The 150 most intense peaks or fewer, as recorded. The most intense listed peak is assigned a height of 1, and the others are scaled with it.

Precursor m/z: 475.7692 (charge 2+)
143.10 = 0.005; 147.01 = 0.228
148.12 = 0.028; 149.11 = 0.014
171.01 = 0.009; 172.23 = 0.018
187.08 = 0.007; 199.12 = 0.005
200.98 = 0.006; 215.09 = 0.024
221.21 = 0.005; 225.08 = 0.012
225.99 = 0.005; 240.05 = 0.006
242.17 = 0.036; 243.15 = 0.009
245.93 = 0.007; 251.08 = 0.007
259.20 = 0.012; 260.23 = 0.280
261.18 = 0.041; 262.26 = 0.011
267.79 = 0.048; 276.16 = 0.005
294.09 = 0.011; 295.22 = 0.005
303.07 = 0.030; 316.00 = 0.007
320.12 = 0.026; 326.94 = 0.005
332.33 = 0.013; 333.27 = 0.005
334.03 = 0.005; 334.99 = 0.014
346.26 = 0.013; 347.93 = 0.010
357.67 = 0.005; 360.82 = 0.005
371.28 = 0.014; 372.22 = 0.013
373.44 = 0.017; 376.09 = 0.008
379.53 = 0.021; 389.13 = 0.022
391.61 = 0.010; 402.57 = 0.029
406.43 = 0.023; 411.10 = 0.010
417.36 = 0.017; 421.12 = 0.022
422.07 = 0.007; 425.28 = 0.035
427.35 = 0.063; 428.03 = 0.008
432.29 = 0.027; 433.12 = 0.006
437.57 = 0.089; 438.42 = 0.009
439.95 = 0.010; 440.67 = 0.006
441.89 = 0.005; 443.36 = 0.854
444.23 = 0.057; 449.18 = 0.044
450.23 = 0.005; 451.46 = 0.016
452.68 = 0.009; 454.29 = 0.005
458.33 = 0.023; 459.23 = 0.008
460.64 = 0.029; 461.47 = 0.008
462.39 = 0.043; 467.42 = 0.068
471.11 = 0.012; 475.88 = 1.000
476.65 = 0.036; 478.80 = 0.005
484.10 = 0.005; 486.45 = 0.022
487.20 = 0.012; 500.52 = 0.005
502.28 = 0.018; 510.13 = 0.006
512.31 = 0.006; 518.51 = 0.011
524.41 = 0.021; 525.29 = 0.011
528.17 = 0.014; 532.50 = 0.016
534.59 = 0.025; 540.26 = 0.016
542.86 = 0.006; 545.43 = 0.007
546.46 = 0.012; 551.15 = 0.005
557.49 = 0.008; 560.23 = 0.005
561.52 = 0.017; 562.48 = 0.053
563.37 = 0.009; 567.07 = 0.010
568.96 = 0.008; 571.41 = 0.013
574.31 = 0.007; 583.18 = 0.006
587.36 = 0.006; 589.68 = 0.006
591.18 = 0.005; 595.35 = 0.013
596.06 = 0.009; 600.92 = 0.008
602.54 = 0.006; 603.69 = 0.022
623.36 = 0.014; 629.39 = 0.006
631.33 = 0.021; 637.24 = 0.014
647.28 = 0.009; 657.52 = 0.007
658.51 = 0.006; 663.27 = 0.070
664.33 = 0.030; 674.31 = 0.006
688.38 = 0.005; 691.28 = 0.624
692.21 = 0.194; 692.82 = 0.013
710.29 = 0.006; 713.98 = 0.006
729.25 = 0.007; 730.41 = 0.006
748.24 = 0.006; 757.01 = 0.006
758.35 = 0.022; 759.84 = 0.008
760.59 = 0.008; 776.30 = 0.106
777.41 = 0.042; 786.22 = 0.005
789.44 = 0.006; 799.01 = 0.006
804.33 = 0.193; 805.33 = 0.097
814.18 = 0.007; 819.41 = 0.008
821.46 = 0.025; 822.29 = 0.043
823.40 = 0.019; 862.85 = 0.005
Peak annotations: 147.01 (y1 +K), 260.23 (y2 +L), 389.13 (y3 +E), 502.28 (y4 +L), 631.33 (y5 +E), 320.12 (b2 +YR), 449.18 (b3 +E), 691.28 (b5 +LE), 804.33 (b6 +L), 242.17 (y2-H2O), 303.07 (b2-NH3), 432.29 (b3-NH3), 421.12 (a3), 663.27 (a5), 776.30 (a6), 433.12 (b3-NH3 iso1), 450.23 (b3 iso1), 692.21 (b5 iso1), 805.33 (b6 iso1)
Candidates:
1. YRELELK - highly likely
Monoisotopic mass: 949.5233 Da; Precursor error: +0.6 ppm; Intensity explained: 36%; Protein: Transcriptional regulator, Spx/MgsR family (HMPREF0389_01076, D6GQV0); Location: 65-71; Species: Filifactor alocis

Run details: Sample origin: Filifactor alocis. Sample details: material: cells; medium: fastidious anaerobe agar; time: 3 days; extract: tryptic digest (PreOmics iST). Peptides were produced with trypsin as the protease. Instrument and fragmentation method: Orbitrap Fusion, HCD. Fragment tolerance: 0.5 m/z.